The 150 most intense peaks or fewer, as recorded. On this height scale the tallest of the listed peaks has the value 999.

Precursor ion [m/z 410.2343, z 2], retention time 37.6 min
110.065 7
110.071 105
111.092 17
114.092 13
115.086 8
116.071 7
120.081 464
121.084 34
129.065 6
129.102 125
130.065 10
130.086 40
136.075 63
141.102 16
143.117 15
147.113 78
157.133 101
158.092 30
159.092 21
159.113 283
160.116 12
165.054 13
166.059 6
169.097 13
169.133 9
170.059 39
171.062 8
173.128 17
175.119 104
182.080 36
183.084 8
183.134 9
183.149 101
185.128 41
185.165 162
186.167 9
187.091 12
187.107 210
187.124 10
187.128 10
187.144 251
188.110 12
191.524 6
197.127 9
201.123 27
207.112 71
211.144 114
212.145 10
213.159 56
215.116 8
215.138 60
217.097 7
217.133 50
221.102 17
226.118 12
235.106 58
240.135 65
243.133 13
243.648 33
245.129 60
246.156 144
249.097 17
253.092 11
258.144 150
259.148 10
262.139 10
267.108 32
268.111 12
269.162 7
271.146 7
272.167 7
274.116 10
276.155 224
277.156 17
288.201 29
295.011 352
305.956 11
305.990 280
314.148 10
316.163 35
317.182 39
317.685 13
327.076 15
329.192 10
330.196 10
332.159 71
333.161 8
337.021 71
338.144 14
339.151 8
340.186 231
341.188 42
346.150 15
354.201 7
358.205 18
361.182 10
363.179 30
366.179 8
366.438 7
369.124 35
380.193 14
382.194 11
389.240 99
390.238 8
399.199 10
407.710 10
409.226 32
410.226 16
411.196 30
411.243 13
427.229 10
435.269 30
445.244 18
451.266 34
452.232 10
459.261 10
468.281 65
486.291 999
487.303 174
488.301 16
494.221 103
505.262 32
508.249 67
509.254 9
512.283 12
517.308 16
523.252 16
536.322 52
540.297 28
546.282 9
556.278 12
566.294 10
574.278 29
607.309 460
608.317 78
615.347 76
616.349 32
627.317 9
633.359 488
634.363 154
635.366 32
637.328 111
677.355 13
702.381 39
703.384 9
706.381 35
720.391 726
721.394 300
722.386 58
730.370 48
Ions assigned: 486.291 y4, 720.391 y6, 633.359 y5, 120.081 imm(F), 721.394 y6 M+1, 159.113 a2, 340.186 int PLE, 276.155 y2, 187.107 b2, 634.363 y5 M+1, 258.144 y2-H2O, 129.102 y1-H2O, 211.144 int PL, 183.149 int PL-CO, 389.240 y3, 147.113 y1, 615.347 y5-H2O, 332.159 int SFP, 207.112 int SF-CO, 468.281 y4-H2O, 215.138 int LE-CO, 245.129 int FP, 235.106 int SF, 217.133 int FP-CO, 341.188 int PLE M+1, 130.086 y1-NH3, 317.182 y5 2+, 702.381 y6-H2O, 316.163 b3-H2O, 121.084 imm(F) M+1, 243.648 y4 2+, 616.349 y5-H2O M+1, 635.366 y5 M+2, 445.244 int SFPL, 277.156 y2 M+1, 317.685 y5 2+ M+1, 169.097 b2-H2O, 243.133 int LE, 160.116 a2 M+1, 259.148 y2-H2O M+1, 212.145 int PL M+1, 314.148 int SFP-H2O, 703.384 y6-H2O M+1, 333.161 int SFP M+1, 217.097 int SF-H2O
Sequence: VSFPLEK [almost certain]
Elemental formula: C39H62N8O11
Intensity explained: 58%
Bond coverage: 6 of 6
Protein: Bridge-like lipid transfer protein family member 3A (BLTP3A, Q6BDS2)
Protein positions: 590-596
Taxon: Homo sapiens

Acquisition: The biological material was derived from Homo sapiens. Protein digestion was performed with trypsin. Fragmentation: HCD.